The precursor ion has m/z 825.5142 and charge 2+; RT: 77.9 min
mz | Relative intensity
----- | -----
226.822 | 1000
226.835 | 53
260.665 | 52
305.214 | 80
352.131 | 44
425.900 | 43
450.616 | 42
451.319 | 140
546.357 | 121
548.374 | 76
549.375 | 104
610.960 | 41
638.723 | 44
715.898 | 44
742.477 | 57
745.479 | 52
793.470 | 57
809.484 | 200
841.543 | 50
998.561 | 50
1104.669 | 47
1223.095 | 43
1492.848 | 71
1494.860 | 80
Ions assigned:
* 305.214 = whole tag
* 451.319 = y1
* 546.357 = b3
* 742.477 = b5
* 809.484 = y4
* 841.543 = b6
* 1104.669 = y7
Best match: (+304.21)-GALPVVPFNK(+304.21) 90%
Theoretical neutral mass: 1649.0162 Da
Share of listed intensity explained: 27%
Cleavages seen: 4 of 9
Neutral mass: 1649.014 Da

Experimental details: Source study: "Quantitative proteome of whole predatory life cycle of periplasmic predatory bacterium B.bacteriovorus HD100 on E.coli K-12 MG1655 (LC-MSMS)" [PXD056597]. Sample origin: Bdellovibrio bacteriovorus HD100. Sample details: strain: HD100 and K-12 MG1655; material: cell pellet; genotype: wild type; medium: Ca/HEPES buffer. The protease here was trypsin. The experiment used Orbitrap Fusion Lumos as its mass spectrometer.